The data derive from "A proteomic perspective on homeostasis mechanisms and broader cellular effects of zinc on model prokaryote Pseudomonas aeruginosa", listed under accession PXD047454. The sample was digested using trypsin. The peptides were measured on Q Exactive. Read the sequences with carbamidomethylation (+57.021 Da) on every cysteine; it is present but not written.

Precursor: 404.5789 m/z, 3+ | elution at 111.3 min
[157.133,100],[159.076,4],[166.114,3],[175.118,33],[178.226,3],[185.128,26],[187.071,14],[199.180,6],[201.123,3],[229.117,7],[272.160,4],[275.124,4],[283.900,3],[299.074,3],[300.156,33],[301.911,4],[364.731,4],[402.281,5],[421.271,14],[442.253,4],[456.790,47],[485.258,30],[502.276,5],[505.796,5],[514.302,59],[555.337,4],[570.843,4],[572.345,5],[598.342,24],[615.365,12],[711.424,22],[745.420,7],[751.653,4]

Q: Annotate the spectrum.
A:
157.13	a2
159.08	int. DA-28
166.11	y2^2
175.12	y1
185.13	b2
187.07	int. DA
201.12	int. LD-28
229.12	int. LD
272.16	a3
300.16	b3
364.73	y6^2
421.27	y7^2
456.79	y8^2
485.26	y4-17
502.28	y4
505.80	y9-17^2
514.30	y9^2
570.84	y10^2
598.34	y5-17
615.37	y5
711.42	y6-17

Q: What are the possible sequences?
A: ALDAILLGNRR
Confidence in the match: 99%

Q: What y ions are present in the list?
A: y1, y2, y4, y5, y6, y7, y8, y9 and y10.

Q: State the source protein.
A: Probable carbamoyl transferase (PA5005, Q9HUG0), residues 95 to 105.